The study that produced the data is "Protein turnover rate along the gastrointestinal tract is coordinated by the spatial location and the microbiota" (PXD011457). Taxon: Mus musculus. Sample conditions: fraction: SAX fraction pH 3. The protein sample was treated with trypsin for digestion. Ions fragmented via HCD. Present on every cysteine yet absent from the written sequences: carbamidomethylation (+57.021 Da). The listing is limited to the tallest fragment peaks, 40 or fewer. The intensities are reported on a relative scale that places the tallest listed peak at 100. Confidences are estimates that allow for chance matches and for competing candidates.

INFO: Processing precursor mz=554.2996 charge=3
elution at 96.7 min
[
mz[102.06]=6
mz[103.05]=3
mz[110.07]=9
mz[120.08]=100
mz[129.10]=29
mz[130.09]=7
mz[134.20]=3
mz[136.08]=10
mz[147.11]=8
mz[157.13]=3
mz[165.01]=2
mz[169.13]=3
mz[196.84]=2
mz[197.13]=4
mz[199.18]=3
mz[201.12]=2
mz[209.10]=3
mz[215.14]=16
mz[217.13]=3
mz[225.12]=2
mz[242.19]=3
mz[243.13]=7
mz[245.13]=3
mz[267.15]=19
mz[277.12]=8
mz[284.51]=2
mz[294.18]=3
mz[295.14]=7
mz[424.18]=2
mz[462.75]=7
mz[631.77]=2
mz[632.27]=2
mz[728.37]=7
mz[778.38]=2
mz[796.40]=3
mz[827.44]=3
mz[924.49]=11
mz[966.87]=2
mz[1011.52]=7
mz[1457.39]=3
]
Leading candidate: FFEILSPVYRFDK
Confidence: highly likely
Modifications: none | Molecular formula: C82H117N17O20 | Monoisotopic mass: 1659.8661 Da | Mass error: +6.5 ppm | Matched intensity: 84% | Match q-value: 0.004
Explained peaks: 120.08 (immonium F), 129.10 (y1-H2O), 267.15 (a2), 215.14 (internal-EI-CO), 924.49 (y7), 136.08 (immonium Y), 147.11 (y1), 277.12 (internal-FE), 130.09 (y1-NH3), 462.75 (y7²⁺), 728.37 (y5), 243.13 (internal-EI), 1011.52 (y8), 295.14 (b2), 102.06 (immonium E), 197.13 (internal-PV), 169.13 (internal-PV-CO), 827.44 (y6), 424.18 (b3), 201.12 (internal-LS), 778.38 (internal-PVYRFD), 225.12 (internal-EI-H2O)